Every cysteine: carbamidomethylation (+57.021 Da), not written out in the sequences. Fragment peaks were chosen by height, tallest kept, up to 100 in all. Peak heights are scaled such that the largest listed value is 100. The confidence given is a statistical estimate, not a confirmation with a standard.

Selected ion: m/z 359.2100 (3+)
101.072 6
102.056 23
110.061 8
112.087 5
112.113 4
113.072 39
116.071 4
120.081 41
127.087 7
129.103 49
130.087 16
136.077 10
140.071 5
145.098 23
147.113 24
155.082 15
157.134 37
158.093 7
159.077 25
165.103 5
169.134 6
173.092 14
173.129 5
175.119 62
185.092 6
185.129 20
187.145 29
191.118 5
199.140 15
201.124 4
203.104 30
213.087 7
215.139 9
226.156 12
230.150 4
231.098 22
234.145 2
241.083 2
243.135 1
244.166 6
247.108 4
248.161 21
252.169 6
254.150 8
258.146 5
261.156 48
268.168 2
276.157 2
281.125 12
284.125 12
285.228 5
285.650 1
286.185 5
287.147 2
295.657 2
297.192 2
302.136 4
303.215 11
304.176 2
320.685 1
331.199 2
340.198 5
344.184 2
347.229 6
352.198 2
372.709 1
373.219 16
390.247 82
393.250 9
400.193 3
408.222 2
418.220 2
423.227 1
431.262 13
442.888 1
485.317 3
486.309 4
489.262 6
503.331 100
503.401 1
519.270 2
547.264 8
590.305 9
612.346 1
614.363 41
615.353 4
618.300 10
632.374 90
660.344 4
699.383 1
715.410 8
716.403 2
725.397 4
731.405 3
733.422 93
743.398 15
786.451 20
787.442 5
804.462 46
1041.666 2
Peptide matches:
#1 GTLATEISKR [secure, 99%]
Modified residues: none; Calculated monoisotopic mass: 1074.6033 Da; Mass error: +4.5 ppm; Intensity explained: 64%; Protein match: Adenylate kinase (adk, A0A0B7GTS1); Protein positions: 14-23; Order taken from the database: G1-T2
What each peak is: {"y1": 175.119, "y2": 303.215, "y3": 390.247, "y4": 503.331, "y4(2+)": 252.169, "y5": 632.374, "y6": 733.422, "y7": 804.462, "b2": 159.077, "y1-17": 158.093, "y2-17": 286.185, "y3-17": 373.219, "y4-18": 485.317, "y4-17": 486.309, "y5-18": 614.363, "y5-17": 615.353, "y6-18": 715.410, "y7-18": 786.451, "b3-18": 254.150, "a3": 244.166, "int. AT-28": 145.098, "int. AT-18": 155.082, "int. LA-28": 157.134, "int. AT": 173.092, "int. IS-28": 173.129, "int. LA": 185.129, "int. TL-28": 187.145, "int. IS": 201.124, "int. TE-28": 203.104, "int. TE-18": 213.087, "int. TL": 215.139, "int. TE": 231.098, "int. EI": 243.135, "int. ATE-18": 284.125, "int. ATE": 302.136, "int. TEI": 344.184, "E immonium": 102.056, "R-17 immonium": 112.087}

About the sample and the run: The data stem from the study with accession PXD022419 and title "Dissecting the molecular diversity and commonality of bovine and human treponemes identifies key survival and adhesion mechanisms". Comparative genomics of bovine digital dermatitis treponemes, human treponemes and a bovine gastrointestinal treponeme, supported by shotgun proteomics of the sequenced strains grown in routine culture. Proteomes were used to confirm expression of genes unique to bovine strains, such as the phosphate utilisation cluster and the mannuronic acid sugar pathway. Sample details: material: cell pellet. The peptides come from proteins digested with trypsin. Spectra from Q Exactive.